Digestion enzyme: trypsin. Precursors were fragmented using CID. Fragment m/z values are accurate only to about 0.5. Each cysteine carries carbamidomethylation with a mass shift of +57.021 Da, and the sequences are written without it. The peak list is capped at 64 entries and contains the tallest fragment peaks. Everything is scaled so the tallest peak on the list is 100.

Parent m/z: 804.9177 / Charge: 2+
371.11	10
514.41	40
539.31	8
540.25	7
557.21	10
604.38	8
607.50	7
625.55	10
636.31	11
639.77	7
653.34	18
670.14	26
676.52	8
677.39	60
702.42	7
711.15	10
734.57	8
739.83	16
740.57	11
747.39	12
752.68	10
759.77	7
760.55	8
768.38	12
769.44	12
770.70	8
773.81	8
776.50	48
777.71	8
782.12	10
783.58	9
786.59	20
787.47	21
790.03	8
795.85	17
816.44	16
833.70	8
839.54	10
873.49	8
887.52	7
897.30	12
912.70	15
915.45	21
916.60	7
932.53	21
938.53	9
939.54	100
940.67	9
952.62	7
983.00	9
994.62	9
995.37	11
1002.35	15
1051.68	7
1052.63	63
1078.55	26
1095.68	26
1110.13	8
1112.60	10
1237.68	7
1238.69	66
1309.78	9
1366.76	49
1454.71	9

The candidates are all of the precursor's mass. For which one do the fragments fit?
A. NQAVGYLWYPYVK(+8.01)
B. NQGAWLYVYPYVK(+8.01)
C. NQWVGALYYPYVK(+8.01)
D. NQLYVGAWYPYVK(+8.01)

Selected: B, NQGAWLYVYPYVK(+8.01). Matched b and y ion counts: 6 for A, 15 for B, 7 for C and 6 for D.

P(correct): 0.99
Explained peaks:
b4 371.11
y4 514.41
b5-H2O 539.31
b5 557.21
b6-NH3 653.34
y5 677.39
y6 776.50
precursor-H2O++ 795.85
b7-NH3 816.44
b8-NH3 915.45
b8-NH3 isotope 916.60
b8 932.53
y7 939.54
y7 isotope 940.67
y8 1052.63
b9-NH3 1078.55
b9 1095.68
y9 1238.69
y10 1309.78
y11 1366.76
b12 1454.71